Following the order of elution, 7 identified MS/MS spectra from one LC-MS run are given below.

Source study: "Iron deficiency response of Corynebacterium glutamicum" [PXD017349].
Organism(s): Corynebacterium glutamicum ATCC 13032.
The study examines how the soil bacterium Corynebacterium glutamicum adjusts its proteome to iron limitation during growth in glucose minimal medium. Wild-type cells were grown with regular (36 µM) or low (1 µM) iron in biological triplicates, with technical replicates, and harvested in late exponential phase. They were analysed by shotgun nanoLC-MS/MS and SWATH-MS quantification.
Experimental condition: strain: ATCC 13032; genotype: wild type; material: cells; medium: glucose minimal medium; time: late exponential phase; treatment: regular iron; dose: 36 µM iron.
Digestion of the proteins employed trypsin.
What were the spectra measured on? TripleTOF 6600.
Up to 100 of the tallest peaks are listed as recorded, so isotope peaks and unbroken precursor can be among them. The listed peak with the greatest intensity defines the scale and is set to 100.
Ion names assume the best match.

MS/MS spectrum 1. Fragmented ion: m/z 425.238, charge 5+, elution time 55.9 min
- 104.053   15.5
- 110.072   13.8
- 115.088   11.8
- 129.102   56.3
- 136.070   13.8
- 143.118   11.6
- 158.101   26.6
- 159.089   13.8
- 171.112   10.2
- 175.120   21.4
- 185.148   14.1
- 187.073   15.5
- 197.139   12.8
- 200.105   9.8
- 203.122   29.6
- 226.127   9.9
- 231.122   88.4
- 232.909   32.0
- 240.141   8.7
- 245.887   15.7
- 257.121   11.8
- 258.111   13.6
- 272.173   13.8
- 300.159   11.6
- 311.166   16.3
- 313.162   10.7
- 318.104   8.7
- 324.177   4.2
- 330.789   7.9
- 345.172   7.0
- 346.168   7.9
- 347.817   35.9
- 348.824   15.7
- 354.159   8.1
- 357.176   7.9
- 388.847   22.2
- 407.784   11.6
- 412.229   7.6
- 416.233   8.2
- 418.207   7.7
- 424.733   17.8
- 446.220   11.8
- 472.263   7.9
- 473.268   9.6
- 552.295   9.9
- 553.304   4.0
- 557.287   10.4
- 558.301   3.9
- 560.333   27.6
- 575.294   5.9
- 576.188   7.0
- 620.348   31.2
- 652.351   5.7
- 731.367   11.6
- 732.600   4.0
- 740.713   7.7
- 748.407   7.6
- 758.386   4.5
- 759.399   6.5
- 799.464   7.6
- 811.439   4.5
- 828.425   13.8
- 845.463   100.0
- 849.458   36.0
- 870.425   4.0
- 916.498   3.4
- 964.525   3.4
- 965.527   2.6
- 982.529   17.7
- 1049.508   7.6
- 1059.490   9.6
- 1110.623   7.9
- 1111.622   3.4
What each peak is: 175.120 y1 | 272.173 y2 | 620.348 y5 | 748.407 y6 | 845.463 y7 | 982.529 y8 | 1110.623 y9 | 828.425 y7-NH3 | 203.122 a2 | 258.111 internal ADA | 300.159 internal IAD | 357.176 internal ADAV | 104.053 Imm-M | 110.072 Imm-H | 1111.622 y9 iso1
Ranked matches:
* MVIADAVAQLKHPQGYKPR	fairly high, 90%
Molecular formula: C95H156N28O25S
Bonds covered: 7 of 18
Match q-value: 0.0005
Organism: Corynebacterium glutamicum
Measured neutral mass: 2121.154 Da

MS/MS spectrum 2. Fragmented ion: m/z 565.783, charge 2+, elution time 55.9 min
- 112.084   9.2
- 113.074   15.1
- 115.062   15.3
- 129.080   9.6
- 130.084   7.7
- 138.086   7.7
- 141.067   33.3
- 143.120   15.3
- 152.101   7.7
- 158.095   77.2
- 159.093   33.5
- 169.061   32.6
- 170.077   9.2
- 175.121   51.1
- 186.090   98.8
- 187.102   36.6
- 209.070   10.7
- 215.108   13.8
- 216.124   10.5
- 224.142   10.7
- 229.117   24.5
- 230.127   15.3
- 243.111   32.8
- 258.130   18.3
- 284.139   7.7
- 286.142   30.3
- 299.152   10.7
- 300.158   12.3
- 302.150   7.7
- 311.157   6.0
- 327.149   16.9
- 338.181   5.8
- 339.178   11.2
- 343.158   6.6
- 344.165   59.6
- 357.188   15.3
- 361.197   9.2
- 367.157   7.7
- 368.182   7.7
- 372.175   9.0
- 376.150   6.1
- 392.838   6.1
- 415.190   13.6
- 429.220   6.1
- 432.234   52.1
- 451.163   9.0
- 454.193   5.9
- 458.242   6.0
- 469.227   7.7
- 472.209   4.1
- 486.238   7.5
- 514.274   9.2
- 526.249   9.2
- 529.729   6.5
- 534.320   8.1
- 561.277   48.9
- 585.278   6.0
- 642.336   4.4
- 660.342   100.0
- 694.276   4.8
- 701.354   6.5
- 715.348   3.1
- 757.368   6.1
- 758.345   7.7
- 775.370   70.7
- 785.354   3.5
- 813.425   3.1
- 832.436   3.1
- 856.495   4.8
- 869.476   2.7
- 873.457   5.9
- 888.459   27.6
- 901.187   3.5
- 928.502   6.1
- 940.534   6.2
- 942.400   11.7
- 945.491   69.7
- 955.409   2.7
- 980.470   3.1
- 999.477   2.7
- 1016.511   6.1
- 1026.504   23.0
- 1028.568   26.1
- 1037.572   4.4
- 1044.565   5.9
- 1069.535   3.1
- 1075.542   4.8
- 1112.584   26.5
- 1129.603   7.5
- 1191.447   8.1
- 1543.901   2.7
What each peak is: 175.121 y1 | 361.197 y2 | 432.234 y3 | 561.277 y4 | 660.342 y5 | 775.370 y6 | 888.459 y7 | 945.491 y8 | 1016.511 y9 | 186.090 b2 | 243.111 b3 | 344.165 y2-NH3 | 642.336 y5-H2O | 757.368 y6-H2O | 758.345 y6-NH3 | 999.477 y9-NH3 | 169.061 b2-NH3 | 338.181 b4-H2O | 454.193 b5-NH3 | 158.095 a2 | 229.117 internal LD | 286.142 internal GLD | 300.158 internal VEA | 159.093 Imm-W
Ranked matches:
* NAGLDVEAWR	high, 99%
Molecular formula: C49H75N15O16
Bonds covered: 9 of 9
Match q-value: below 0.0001
Organism: Corynebacterium glutamicum
Measured neutral mass: 1129.551 Da

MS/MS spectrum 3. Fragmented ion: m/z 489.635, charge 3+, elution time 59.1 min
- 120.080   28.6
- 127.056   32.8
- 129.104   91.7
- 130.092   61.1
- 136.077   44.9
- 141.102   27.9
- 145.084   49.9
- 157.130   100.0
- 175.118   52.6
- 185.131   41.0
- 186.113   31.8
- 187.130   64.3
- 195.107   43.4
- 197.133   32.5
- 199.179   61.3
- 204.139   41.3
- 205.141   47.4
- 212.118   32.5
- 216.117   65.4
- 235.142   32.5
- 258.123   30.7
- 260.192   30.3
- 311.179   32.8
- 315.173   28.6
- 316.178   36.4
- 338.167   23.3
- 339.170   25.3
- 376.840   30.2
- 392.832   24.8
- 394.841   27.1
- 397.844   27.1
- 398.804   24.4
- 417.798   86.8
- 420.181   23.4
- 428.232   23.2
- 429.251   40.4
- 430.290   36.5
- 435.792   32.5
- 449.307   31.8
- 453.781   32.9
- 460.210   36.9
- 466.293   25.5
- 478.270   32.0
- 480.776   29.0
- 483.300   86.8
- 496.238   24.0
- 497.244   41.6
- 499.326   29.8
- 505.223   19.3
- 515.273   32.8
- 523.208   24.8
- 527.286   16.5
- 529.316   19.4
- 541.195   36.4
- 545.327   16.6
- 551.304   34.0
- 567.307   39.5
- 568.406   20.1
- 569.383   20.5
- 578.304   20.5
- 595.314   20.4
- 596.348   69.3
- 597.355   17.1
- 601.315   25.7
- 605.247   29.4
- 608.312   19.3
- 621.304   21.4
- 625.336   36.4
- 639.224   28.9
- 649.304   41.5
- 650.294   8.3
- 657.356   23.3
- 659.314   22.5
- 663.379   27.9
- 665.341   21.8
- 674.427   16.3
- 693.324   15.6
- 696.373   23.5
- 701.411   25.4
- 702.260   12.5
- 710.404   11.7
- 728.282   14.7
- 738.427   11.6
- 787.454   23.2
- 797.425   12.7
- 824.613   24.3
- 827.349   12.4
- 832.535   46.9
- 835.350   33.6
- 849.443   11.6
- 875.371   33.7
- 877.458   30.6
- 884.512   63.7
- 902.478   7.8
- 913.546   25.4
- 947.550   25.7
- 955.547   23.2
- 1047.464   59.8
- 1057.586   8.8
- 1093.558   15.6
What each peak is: 260.192 y2 | 430.290 y4 | 545.327 y5 | 787.454 y7 | 884.512 y8 | 955.547 y9 | 478.270 y9^2 | 185.131 b2 | 157.130 a2
Ranked matches:
* LAIITAPNKDGILK	fairly high, 90%
Molecular formula: C67H119N17O19
Bonds covered: 7 of 13
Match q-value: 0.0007
Organism: Corynebacterium glutamicum
Measured neutral mass: 1465.883 Da

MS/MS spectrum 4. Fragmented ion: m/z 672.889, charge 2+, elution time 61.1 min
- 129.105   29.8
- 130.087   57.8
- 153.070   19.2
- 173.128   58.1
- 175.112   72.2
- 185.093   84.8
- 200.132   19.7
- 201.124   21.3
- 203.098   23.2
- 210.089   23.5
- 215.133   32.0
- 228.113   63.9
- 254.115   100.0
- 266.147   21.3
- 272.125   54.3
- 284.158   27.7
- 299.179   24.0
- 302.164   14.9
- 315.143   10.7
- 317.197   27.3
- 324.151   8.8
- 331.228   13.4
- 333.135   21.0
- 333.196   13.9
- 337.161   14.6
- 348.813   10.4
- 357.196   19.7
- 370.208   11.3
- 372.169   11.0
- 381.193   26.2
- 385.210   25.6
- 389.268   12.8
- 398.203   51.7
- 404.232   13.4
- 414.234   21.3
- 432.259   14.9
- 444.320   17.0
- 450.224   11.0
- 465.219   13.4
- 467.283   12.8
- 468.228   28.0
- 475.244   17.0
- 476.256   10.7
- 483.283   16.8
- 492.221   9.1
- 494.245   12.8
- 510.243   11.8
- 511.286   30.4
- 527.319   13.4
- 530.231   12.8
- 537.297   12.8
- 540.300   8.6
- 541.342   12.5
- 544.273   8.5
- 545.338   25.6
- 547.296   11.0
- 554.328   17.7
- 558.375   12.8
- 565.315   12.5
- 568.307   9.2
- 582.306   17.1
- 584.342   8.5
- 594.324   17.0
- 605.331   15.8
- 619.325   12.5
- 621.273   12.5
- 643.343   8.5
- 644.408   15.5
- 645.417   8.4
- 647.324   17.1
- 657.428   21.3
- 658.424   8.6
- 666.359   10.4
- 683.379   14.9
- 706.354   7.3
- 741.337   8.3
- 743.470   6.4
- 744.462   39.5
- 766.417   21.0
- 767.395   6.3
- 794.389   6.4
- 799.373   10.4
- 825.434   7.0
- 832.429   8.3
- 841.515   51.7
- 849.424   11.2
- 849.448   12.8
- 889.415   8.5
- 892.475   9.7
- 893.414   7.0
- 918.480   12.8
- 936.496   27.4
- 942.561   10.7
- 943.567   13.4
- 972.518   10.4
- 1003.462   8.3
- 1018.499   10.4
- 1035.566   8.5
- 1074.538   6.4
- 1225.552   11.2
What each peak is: 444.320 y4 | 657.428 y6 | 744.462 y7 | 841.515 y8 | 942.561 y9 | 130.087 y1-NH3 | 185.093 b2-H2O | 272.125 b3-H2O | 385.210 b4-H2O
Ranked matches:
* TTSITPSVNLALK	high, 99%
Molecular formula: C59H105N15O20
Bonds covered: 5 of 12
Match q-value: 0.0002
Organism: Corynebacterium glutamicum
Measured neutral mass: 1343.763 Da
Likely also present: AVKDLSQQADTDVVILSGR/3 at m/z 672.36, with 414.234 b4 | 432.259 y4 | 527.319 b5 | 545.338 y5 | 644.408 y6

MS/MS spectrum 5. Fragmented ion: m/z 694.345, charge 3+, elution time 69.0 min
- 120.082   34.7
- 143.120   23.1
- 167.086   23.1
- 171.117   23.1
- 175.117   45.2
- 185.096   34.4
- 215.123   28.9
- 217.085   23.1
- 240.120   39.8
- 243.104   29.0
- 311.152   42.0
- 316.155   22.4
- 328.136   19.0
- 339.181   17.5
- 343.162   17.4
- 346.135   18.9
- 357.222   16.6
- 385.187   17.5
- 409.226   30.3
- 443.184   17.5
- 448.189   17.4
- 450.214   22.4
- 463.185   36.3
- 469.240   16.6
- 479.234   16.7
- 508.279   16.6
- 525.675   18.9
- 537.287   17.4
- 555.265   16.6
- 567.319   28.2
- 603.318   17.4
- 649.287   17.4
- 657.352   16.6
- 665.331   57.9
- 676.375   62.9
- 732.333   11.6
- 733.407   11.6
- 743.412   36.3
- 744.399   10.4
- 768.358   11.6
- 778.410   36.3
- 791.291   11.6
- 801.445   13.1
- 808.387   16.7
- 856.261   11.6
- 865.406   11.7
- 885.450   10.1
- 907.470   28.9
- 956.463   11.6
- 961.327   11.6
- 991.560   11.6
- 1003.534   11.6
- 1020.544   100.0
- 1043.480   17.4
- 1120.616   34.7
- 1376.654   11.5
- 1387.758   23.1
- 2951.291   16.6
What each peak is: 175.117 y1 | 409.226 y3 | 537.287 y4 | 665.331 y5 | 778.410 y6 | 907.470 y7 | 1020.544 y8 | 1003.534 y8-NH3 | 744.399 y12-H2O^2 | 1043.480 b9-H2O
Ranked matches:
* EMDISEEKVLEIQQYAR	fairly high, 90%
Molecular formula: C89H145N23O32S
Bonds covered: 7 of 16
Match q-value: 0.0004
Organism: Corynebacterium glutamicum
Measured neutral mass: 2080.013 Da

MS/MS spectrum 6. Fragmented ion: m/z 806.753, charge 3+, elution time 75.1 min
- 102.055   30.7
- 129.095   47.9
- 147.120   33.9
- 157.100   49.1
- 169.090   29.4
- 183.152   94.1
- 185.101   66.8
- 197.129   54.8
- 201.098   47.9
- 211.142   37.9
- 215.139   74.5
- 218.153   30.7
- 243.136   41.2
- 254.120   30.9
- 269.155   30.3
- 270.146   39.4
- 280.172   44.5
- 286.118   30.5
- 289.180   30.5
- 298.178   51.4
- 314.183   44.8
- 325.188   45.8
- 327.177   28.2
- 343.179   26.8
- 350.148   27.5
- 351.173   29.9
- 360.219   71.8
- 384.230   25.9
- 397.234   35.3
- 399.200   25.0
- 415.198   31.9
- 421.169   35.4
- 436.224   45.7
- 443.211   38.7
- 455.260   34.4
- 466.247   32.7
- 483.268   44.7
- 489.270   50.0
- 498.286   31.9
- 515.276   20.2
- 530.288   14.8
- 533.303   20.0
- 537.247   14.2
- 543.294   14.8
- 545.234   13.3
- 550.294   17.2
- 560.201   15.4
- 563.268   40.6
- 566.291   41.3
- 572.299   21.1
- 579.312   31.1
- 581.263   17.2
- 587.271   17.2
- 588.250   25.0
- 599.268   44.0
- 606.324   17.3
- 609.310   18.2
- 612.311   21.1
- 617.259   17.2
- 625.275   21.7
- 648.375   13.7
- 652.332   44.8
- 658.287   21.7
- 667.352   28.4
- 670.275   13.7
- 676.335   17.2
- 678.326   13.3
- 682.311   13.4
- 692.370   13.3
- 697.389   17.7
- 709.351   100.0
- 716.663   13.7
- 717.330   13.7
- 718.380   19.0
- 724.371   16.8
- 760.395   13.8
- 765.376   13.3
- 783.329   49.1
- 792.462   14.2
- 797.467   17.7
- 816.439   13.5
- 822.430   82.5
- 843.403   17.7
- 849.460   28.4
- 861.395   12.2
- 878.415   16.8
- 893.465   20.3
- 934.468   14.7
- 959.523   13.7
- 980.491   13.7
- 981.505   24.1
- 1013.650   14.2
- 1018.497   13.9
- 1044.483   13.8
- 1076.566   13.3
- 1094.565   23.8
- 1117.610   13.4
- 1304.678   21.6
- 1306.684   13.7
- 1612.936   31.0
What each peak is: 218.153 y2 | 360.219 y4 | 489.270 y5 | 652.332 y6 | 709.351 y7 | 822.430 y8 | 893.465 y9 | 980.491 y10 | 1094.565 y11 | 1304.678 y13 | 243.136 b2 | 443.211 b4 | 599.268 b6-H2O | 1306.684 b13-H2O | 102.055 a1 | 215.139 a2 | 298.178 internal PSI | 325.188 internal PLN | 421.169 internal GYEA
Ranked matches:
* ELAESSPSIVTPLNSAIGYEAAAK	high, 99%
Molecular formula: C106H172N26O38
Bonds covered: 12 of 23
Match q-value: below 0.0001
Organism: Corynebacterium glutamicum
Measured neutral mass: 2417.237 Da

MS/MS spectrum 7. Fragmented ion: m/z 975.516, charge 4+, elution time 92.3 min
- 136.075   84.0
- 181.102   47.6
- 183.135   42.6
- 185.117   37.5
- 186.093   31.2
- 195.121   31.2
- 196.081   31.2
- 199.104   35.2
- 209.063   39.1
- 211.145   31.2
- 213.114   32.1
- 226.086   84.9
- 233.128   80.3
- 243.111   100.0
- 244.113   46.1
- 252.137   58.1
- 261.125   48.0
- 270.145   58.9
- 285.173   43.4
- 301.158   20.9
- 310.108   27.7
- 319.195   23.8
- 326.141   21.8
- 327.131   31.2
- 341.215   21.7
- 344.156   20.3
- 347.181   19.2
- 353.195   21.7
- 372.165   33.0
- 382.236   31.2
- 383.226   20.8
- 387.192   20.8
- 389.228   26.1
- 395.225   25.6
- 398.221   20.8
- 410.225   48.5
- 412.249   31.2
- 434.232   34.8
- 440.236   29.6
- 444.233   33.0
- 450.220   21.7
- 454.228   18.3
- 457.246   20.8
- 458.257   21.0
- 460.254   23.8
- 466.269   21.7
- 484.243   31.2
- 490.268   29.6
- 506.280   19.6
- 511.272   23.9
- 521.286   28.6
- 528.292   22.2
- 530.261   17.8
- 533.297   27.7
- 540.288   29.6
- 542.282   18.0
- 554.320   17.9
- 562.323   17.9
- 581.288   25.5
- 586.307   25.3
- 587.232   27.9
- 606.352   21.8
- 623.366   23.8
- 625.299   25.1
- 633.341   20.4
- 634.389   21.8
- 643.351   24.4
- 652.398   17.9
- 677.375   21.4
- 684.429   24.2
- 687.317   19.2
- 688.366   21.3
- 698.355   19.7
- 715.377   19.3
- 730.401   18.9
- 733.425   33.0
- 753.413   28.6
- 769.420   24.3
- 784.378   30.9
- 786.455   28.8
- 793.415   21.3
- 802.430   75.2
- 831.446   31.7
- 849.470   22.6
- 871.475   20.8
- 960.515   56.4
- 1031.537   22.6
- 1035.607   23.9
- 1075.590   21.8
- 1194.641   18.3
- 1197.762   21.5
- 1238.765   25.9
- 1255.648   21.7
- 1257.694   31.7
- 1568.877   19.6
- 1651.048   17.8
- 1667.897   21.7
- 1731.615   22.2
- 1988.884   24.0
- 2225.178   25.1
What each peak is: 319.195 y3 | 434.232 y4 | 533.297 y5 | 353.195 y7^2 | 802.430 y8 | 960.515 y10 | 1031.537 y11 | 243.111 b2 | 344.156 b3 | 849.470 b16^2 | 688.366 y7-NH3 | 226.086 b2-NH3 | 326.141 b3-H2O | 327.131 b3-NH3 | 562.323 b11-H2O^2 | 252.137 internal PTA-H2O | 270.145 internal PTA | 387.192 internal KEE | 484.243 internal PTAVD | 136.075 Imm-Y
Ranked matches:
* NQTPLAGAIFKKEEAVIEALLAGGADPYAGTPTAVDTAK	fairly high, 90%
Molecular formula: C174H280N44O57
Bonds covered: 10 of 38
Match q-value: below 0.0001
Organism: Corynebacterium glutamicum
Measured neutral mass: 3898.035 Da